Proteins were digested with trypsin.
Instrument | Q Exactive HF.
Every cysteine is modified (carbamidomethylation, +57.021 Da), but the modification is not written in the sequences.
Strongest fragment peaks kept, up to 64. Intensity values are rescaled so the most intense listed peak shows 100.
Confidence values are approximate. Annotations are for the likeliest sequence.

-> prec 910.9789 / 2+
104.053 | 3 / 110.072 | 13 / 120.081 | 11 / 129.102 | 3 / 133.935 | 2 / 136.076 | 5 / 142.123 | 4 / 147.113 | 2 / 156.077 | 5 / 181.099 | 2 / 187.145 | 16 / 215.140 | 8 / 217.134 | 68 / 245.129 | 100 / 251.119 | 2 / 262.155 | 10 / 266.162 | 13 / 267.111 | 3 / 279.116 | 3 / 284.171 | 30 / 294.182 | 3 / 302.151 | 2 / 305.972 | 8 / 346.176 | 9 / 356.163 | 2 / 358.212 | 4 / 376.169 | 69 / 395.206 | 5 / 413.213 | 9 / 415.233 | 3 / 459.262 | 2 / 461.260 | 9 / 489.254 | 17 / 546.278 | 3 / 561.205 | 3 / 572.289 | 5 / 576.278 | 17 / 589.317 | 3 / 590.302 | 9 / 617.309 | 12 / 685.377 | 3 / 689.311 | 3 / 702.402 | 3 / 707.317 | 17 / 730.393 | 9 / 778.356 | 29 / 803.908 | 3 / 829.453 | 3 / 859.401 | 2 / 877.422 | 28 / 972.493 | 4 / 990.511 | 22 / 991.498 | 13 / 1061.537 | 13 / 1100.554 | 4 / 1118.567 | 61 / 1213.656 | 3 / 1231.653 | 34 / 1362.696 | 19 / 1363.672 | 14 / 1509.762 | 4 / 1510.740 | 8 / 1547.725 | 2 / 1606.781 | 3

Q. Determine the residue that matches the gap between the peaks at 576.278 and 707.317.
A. The spacing comes out at 131.039. That corresponds to methionine (M), residue mass 131.040.

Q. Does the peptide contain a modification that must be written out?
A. No.

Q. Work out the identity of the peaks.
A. 147.113: y1 +K; 284.171: y2 +H; 413.213: y3 +E; 576.278: y4 +Y; 707.317: y5 +M; 778.356: y6 +A; 877.422: y7 +V; 990.511: y8 +L; 1061.537: y9 +A; 1118.567: y10 +G; 1231.653: y11 +L; 1362.696: y12 +M; 1509.762: y13 +F; 803.908: y14^2 +P; 215.140: b2 +LT; 459.262: b4 +PF; 590.302: b5 +M; 129.102: y1-H2O; 266.162: y2-H2O; 395.206: y3-H2O; 689.311: y5-H2O; 972.493: y8-H2O; 1100.554: y10-H2O; 1213.656: y11-H2O; 294.182: b3-H2O; 572.289: b5-H2O; 685.377: b6-H2O; 187.145: a2; 217.134: internal PF-CO; 245.129: internal PF; 251.119: internal FM-CO; 267.111: internal EH; 279.116: internal FM; 302.151: internal MLG; 346.176: internal TPF; 376.169: internal PFM; 489.254: internal PFML; 546.278: internal PFMLG; 617.309: internal PFMLGA; 104.053: imm. M; 110.072: imm. H; 120.081: imm. F; 136.076: imm. Y

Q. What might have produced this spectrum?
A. LTPFMLGALVAMYEHK
Est. probability: 99%